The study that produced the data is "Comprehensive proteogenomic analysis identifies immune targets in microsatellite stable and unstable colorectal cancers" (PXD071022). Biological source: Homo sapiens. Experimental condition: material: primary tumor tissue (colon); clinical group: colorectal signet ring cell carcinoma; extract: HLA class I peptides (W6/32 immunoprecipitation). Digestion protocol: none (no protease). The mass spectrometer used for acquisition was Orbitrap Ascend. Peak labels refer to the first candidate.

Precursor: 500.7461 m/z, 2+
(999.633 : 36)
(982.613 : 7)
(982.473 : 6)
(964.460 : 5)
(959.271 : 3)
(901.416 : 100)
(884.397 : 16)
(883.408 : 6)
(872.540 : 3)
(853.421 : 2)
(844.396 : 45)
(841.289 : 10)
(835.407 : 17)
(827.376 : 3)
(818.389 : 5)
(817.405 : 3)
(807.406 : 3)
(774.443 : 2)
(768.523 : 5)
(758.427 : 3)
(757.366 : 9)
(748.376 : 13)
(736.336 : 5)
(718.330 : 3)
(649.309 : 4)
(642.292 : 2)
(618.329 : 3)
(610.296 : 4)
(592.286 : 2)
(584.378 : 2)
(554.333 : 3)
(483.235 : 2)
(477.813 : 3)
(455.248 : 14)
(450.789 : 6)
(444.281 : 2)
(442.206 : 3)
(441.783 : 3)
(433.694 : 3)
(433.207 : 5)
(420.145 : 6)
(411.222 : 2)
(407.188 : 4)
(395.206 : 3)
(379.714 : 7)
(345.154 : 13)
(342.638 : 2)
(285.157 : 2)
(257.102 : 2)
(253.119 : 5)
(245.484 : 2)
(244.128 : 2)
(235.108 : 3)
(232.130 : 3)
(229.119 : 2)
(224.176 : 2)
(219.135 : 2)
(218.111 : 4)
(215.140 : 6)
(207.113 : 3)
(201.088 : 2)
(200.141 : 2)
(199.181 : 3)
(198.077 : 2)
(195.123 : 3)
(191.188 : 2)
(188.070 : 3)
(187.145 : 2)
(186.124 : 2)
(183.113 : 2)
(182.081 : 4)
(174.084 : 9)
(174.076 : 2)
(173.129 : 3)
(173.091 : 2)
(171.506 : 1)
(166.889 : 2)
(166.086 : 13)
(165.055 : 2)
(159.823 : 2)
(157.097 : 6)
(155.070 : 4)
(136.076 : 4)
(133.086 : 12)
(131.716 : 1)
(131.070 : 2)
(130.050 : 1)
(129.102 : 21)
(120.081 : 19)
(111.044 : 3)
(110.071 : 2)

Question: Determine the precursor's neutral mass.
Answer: It is 999.478 Da, since (m/z − 1.00728) × 2 gives that value.

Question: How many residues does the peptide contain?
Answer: The peptide is 9 residues long.

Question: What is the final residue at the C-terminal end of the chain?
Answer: Residue: phenylalanine (F).

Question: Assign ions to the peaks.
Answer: {"120.081": "F immonium", "129.102": "a2", "157.097": "b2", "166.086": "y1", "235.108": "y2-H2O", "244.128": "b3", "253.119": "y2", "442.206": "y8-H2O^2", "592.286": "y5-H2O", "610.296": "y5", "748.376": "b7", "757.366": "y6", "807.406": "a8", "827.376": "y7-NH3", "835.407": "b8", "844.396": "y7", "883.408": "y8-H2O", "884.397": "y8-NH3", "901.416": "y8"}

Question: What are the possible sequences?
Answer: VGSFRSNSF
How sure: almost certain, 99%

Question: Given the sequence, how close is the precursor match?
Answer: By calculation the m/z is 500.7460, which means an error of +0.3 ppm.

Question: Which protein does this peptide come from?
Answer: Regulation of nuclear pre-mRNA domain-containing protein 2 (RPRD2, Q5VT52), residues 1178 to 1186.

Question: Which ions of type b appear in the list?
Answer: b2, b3, b7 and b8.

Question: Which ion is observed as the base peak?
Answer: The ion observed at m/z 901.416 is y8. It represents the last 8 residues (GSFRSNSF), charge 1+.